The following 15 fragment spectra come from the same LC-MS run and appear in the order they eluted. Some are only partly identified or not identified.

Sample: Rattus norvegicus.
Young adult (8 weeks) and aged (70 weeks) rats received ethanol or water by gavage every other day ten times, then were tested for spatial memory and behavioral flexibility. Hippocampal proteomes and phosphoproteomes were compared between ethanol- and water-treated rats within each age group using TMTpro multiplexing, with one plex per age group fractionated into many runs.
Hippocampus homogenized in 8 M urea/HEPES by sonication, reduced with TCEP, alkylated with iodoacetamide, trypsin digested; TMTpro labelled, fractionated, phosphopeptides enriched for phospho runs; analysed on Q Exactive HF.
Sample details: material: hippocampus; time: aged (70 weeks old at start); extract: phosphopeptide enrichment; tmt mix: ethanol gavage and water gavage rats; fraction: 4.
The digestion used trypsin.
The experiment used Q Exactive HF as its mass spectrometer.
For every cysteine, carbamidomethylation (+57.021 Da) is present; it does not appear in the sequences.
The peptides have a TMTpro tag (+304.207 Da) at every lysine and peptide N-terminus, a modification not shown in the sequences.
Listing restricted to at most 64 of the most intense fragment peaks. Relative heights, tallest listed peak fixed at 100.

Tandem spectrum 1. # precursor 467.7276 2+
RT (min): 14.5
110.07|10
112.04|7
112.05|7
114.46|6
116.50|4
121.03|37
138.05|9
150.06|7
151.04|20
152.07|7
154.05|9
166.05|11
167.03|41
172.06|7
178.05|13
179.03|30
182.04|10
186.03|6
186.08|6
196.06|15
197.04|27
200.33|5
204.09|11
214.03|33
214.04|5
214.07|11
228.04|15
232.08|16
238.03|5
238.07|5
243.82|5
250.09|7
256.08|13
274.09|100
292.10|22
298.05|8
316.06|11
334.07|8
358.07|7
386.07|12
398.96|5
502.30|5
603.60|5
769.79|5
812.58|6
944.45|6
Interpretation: unknown

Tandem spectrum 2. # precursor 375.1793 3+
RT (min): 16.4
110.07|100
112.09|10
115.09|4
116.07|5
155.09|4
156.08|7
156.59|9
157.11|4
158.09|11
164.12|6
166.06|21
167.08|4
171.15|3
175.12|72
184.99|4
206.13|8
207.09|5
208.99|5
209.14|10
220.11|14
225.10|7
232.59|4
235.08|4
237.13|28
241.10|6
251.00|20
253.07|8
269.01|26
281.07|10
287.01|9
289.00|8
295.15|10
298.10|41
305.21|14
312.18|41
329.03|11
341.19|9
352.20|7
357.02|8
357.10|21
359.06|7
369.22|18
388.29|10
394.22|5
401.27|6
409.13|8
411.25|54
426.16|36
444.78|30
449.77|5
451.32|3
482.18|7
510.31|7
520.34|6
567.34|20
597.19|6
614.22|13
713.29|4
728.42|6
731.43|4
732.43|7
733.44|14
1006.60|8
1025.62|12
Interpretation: not identified

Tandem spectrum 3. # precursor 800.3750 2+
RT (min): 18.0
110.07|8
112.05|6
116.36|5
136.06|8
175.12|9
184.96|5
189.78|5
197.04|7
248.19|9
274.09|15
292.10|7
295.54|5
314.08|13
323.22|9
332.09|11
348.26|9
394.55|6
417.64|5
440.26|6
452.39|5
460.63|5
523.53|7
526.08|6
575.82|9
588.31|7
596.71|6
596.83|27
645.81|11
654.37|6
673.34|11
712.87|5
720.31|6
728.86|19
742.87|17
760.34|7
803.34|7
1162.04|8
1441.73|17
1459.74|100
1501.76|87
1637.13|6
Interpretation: no confident match

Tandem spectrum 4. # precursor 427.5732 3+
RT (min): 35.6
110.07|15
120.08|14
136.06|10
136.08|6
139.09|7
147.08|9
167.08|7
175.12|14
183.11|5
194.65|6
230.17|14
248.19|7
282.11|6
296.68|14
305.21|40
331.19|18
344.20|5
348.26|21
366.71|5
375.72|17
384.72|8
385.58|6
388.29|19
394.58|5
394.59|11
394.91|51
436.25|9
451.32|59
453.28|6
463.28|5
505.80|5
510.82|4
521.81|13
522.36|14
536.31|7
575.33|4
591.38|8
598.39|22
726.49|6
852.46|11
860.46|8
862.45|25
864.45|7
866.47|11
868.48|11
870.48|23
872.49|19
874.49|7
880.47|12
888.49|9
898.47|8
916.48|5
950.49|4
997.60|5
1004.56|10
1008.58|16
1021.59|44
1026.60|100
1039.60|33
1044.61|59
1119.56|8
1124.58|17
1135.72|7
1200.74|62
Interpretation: MRTGVQER
Assignment confidence: weak
Interpreted peaks: y1 = 175.12 | b2++ = 296.68 | intact tag = 305.21 | b4-H2O++ = 366.71 | b4++ = 375.72 | b1 = 436.25 | b2-NH3 = 575.33

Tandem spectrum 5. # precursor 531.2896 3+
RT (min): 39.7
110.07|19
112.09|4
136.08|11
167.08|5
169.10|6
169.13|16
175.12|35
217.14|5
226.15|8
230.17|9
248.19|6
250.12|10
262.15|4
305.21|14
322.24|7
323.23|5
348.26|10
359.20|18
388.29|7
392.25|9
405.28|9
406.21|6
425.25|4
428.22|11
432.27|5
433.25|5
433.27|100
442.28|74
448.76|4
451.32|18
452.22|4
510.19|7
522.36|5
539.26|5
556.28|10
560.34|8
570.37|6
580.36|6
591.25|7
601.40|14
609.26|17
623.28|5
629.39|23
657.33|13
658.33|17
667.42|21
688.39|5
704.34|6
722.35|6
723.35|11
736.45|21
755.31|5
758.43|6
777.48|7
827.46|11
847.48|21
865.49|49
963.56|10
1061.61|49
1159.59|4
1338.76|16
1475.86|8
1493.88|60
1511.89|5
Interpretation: QLT(ph)EDVAK
Assignment confidence: weak
Interpreted peaks: intact tag = 305.21 | a1 = 405.28 | y5++ = 433.25 | b1 = 433.27 | y1 = 451.32 | y2 = 522.36 | b3-H3PO4 = 629.39 | y4 = 736.45 | b4-H3PO4 = 758.43 | y5-H2O = 847.48 | y5 = 865.49 | y7-H3PO4 = 1061.61 | y7 = 1159.59

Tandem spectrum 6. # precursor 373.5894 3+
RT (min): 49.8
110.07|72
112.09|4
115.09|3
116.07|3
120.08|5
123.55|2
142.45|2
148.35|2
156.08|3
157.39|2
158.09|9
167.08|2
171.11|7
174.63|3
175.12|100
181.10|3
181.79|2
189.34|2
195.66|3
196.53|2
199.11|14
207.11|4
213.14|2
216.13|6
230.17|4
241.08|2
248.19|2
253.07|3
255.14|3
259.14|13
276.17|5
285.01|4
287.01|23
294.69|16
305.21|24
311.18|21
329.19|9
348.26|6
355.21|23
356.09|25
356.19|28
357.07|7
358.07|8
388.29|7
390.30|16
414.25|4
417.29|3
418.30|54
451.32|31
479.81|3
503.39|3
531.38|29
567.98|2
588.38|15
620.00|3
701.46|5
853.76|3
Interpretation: no confident match

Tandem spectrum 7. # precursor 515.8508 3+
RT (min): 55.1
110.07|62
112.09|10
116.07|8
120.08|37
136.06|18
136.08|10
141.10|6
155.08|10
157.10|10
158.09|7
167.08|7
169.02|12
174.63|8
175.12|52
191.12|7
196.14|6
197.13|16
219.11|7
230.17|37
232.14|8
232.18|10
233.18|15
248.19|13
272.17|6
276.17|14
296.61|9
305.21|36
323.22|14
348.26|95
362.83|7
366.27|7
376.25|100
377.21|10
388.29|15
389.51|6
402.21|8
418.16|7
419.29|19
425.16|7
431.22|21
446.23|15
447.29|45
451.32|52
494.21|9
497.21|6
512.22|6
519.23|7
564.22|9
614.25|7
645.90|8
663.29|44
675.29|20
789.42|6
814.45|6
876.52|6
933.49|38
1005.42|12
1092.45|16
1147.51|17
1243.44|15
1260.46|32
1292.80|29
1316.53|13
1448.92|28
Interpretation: no reliable match

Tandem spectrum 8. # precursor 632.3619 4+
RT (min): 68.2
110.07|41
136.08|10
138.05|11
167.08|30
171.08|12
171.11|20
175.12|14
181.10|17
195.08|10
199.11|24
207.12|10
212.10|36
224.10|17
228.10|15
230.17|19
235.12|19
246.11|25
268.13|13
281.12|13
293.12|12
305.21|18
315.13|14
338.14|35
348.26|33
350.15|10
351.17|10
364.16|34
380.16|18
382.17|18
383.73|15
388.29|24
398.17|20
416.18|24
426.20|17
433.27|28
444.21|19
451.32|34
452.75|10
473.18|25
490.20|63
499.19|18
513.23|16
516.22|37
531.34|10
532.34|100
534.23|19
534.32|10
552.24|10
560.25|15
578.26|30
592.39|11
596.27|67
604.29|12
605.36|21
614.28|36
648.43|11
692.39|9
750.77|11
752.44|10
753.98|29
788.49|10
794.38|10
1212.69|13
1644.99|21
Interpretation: GAVPHSS(ph)PNLAEVKK
Assignment confidence: weak
Interpreted peaks: H immonium = 110.07 | intact tag = 305.21 | b5++ = 383.73 | b2 = 433.27 | y1 = 451.32 | b3 = 532.34 | y6++ = 648.43 | y8++ = 753.98 | y9-H3PO4++ = 788.49

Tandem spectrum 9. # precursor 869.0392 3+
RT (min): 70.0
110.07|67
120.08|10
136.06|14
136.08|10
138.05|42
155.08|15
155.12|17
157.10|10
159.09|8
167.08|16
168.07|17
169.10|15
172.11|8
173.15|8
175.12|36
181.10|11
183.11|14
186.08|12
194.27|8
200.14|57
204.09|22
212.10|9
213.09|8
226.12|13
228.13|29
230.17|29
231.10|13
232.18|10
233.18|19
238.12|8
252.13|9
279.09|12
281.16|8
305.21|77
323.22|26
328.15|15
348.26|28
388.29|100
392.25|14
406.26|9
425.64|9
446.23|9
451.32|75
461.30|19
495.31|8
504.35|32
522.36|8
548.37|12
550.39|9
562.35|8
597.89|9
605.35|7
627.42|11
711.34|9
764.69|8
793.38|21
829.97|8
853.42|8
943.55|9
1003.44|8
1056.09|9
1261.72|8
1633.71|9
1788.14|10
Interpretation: none found

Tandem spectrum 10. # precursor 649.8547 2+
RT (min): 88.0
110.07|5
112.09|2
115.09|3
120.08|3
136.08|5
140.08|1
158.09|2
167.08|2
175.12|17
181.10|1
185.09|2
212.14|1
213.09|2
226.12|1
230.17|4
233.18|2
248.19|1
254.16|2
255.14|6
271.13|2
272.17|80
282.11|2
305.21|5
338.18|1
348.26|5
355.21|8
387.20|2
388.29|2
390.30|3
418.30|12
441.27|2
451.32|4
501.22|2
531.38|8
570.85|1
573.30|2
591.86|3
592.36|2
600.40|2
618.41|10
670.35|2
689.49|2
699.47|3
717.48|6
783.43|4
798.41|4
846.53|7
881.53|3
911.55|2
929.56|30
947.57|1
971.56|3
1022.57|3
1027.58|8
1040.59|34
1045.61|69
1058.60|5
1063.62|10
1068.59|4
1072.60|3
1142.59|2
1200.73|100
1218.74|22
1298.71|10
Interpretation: LLSVET(ph)PR
Assignment confidence: very strong
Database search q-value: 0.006
Interpreted peaks: R-NH3 immonium = 112.09 | y1-NH3 = 158.09 | y1 = 175.12 | y2-H2O = 254.16 | y2-NH3 = 255.14 | y2 = 272.17 | intact tag = 305.21 | y3-H3PO4 = 355.21 | a1 = 390.30 | b1 = 418.30 | b2 = 531.38 | b3-H2O = 600.40 | b3 = 618.41 | y6-H3PO4 = 670.35 | a4 = 689.49 | b4-H2O = 699.47 | b4 = 717.48 | y7-H3PO4 = 783.43 | b5 = 846.53 | b6-H3PO4 = 929.56 | precursor = 1298.71

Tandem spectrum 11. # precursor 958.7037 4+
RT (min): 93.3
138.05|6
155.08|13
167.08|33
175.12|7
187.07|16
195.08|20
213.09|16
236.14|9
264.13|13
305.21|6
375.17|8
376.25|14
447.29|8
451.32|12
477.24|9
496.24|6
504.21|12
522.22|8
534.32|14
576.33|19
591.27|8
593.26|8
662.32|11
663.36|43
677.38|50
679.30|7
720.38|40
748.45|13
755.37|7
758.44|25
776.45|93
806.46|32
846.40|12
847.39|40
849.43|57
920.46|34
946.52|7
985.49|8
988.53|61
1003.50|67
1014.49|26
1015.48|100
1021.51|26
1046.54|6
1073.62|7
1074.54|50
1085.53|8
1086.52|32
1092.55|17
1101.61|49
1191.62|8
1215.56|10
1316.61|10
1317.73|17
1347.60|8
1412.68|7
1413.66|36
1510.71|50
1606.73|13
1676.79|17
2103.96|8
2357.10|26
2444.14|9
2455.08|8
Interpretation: none found

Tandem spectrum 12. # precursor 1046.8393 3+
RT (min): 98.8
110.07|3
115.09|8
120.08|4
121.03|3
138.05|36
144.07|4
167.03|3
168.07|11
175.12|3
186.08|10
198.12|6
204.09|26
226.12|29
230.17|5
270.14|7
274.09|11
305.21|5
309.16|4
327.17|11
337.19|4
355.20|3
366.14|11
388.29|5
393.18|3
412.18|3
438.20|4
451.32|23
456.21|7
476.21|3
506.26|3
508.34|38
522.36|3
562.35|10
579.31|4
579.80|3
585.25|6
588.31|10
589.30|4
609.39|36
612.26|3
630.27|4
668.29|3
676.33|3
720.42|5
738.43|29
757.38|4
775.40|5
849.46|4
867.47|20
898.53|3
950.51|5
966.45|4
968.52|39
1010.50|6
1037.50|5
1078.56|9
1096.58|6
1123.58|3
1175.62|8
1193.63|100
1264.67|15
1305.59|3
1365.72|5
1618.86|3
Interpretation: not identified

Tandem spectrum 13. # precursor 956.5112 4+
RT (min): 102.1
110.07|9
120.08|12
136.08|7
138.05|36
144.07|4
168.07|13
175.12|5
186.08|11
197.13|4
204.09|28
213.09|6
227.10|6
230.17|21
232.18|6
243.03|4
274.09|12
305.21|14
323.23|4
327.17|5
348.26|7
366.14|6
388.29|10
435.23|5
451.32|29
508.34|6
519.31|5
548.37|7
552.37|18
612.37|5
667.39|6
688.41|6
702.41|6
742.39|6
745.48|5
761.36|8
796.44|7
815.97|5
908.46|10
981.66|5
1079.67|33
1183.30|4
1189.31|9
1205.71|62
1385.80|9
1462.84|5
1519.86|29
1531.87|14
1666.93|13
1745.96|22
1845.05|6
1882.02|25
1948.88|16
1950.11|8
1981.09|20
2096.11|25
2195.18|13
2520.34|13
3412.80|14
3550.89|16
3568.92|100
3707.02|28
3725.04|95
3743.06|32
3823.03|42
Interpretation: no peptide assigned

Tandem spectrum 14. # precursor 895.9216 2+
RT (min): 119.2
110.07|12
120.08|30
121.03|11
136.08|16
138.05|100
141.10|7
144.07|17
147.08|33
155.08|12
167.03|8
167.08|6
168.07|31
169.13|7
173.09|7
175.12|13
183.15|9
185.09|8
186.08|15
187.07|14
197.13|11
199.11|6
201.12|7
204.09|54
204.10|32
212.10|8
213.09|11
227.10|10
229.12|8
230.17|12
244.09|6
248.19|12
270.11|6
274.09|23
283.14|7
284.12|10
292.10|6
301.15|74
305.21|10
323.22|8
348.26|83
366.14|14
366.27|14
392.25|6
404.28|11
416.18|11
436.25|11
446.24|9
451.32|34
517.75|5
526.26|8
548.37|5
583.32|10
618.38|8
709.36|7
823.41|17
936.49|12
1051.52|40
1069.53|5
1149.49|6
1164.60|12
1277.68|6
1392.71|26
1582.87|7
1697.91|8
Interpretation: MFGS(ph)NLDLLDPGQ
Assignment confidence: very strong
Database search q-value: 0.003
From protein: cAMP-dependent protein kinase type II-alpha regulatory subunit (Prkar2a, P12368)
Residues: 389-401
Interpreted peaks: F immonium = 120.08 | y1 = 147.08 | y2-NH3 = 187.07 | y2 = 204.10 | internal DPG = 270.11 | y3-H2O = 283.14 | y3-NH3 = 284.12 | y3 = 301.15 | intact tag = 305.21 | y4 = 416.18 | b1 = 436.25 | b2 = 583.32 | b4-H3PO4 = 709.36 | b5-H3PO4 = 823.41 | b6-H3PO4 = 936.49 | b7-H3PO4 = 1051.52 | b7 = 1149.49 | b8-H3PO4 = 1164.60 | b9-H3PO4 = 1277.68 | b10-H3PO4 = 1392.71

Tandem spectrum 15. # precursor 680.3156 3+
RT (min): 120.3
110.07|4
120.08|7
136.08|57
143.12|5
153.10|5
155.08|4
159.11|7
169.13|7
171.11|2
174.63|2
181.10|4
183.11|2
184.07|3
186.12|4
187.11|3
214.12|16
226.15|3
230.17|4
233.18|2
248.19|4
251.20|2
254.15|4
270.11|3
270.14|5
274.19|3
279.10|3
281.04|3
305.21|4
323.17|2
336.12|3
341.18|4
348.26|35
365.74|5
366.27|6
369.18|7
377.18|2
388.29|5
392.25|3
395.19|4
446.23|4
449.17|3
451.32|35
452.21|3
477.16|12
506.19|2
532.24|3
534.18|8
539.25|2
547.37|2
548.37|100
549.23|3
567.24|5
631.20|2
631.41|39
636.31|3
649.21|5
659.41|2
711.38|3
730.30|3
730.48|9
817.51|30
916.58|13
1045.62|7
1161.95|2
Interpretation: unknown